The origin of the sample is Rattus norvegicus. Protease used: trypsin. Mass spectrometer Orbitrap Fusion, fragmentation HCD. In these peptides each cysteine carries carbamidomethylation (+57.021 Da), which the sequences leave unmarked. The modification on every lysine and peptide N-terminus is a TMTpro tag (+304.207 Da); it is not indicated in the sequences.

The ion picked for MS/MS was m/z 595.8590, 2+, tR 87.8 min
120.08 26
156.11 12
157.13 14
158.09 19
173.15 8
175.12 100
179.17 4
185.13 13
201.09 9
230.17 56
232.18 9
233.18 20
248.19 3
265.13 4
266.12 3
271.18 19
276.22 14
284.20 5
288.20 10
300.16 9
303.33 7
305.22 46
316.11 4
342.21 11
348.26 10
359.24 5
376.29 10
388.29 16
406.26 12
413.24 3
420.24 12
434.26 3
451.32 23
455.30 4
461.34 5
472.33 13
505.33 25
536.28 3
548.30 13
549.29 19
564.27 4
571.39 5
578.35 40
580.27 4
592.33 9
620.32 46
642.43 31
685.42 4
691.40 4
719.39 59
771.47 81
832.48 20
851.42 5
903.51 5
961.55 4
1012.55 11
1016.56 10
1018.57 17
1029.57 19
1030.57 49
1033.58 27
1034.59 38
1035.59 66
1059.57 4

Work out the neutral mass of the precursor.
The neutral mass is 1189.703 Da, from (m/z − 1.00728) × 2.

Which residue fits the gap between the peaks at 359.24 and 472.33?
The observed gap, 113.09, agrees with the residue mass of leucine or isoleucine (L/I), 113.08.

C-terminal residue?
Arginine, i.e. R.

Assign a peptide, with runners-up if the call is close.
DEAVLALR
Confidence in the match: very strong, 99%

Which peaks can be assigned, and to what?
175.12 -> y(1), 771.47 -> y(7), 719.39 -> b(4), 305.22 -> tag ion, 620.32 -> b(3), 642.43 -> y(6), 832.48 -> b(5), 271.18 -> y(2)-NH3, 158.09 -> y(1)-NH3, 549.29 -> b(2), 157.13 -> internal LA-CO, 472.33 -> y(4), 185.13 -> internal LA, 420.24 -> b(1), 342.21 -> y(3)-NH3, 288.20 -> y(2), 300.16 -> internal EAV, 201.09 -> internal EA, 592.33 -> a(3), 284.20 -> internal AVL, 571.39 -> y(5), 359.24 -> y(3), 903.51 -> b(6), 455.30 -> y(4)-NH3, 691.40 -> a(4), 413.24 -> internal EAVL

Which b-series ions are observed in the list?
b1, b2, b3, b4, b5 and b6.

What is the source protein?
Stalled ribosome sensor GCN1 (Gcn1, F1LRI5), residues 316 to 323 (other genes whose proteins hold it: 1).

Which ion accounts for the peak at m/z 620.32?
m/z: 620.32 | Ion: b(3) | Description: the first 3 residues (DEA), charge 1+

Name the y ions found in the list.
y1, y2, y3, y4, y5, y6 and y7.